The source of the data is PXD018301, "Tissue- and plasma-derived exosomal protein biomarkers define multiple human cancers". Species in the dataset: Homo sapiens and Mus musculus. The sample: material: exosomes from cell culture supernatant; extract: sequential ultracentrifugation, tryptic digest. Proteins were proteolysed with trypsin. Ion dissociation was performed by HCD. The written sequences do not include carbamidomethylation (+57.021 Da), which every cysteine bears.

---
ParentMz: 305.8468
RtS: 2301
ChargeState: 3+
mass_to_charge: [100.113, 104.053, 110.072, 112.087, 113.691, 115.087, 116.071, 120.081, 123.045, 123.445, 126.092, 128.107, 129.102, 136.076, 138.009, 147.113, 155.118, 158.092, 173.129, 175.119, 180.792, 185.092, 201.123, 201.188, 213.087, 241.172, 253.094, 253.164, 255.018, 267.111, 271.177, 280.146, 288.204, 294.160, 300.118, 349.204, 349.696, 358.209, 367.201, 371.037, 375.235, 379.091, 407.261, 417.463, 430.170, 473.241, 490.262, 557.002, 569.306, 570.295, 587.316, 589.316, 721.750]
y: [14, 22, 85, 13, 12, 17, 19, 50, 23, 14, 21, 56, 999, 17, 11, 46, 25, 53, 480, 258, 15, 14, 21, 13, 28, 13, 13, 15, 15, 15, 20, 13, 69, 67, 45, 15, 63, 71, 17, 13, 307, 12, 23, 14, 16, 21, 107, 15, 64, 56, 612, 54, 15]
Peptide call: SLKPDSLR
Reliability: 0.50
Close rivals: SLKPDSIR 0.50
The I/L forms fit the peaks equally well.
Precursor neutral mass: 914.519 Da
Peak annotations (best match):
y(1) +R	175.119
y(2) +L	288.204
y(3) +S	375.235
y(4) +D	490.262
y(5) +P	587.316
y(5)++	294.160
y(6)++ +K	358.209
b(2) +SL	201.123
y(1)-NH3	158.092
y(2)-NH3	271.177
y(4)-NH3	473.241
y(5)-H2O	569.306
y(6)-H2O++	349.204
y(6)-NH3++	349.696
a(2)	173.129
internal PD-CO	185.092
internal PD	213.087
internal PDS	300.118
immonium R-NH3	112.087